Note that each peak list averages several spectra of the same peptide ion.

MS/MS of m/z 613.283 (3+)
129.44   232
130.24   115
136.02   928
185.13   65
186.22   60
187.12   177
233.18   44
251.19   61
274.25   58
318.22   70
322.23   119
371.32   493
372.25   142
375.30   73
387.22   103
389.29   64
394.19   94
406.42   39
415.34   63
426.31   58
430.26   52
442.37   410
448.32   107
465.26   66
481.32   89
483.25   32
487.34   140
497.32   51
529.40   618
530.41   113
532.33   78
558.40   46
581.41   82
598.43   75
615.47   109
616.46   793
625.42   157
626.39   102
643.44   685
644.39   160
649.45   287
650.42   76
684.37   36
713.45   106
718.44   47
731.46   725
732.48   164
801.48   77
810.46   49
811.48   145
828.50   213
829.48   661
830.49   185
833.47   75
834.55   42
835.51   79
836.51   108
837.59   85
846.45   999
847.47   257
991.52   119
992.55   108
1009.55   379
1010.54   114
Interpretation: KQDN(deam)GVWYDDSSAPVR
Match probability: 0.90
Other candidates: KQ(deam)DNGVWYDDSSAPVR (prob. 0.10)
Localization is not certain.
Formula: C79H116N22O29; Matched intensity: 74%; Order not shown by the fragments: K1-Q2, D3-N4, G5-V6, V15-R16
Peak assignments for the leading candidate: 129.44 -> b2^2+, 136.02 -> immonium Y, 274.25 -> y2, 322.23 -> b6^2+, 371.32 -> y3, 442.37 -> y4, 487.34 -> b4, 529.40 -> y5, 530.41 -> y5 M+1, 616.46 -> y6, 625.42 -> b6-H2O, 643.44 -> b6, 644.39 -> b6 M+1, 713.45 -> y7-H2O, 731.46 -> y7, 732.48 -> y7 M+1, 801.48 -> a7, 811.48 -> b7-H2O, 828.50 -> y8-H2O, 829.48 -> b7, 830.49 -> b7 M+1, 846.45 -> y8, 847.47 -> y8 M+1, 991.52 -> y9-H2O, 1009.55 -> y9, 1010.54 -> y9 M+1

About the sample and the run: Source organism: Zea mays. Which fragmentation method? HCD. Fragments were measured at unit resolution, so match them within 0.5 m/z.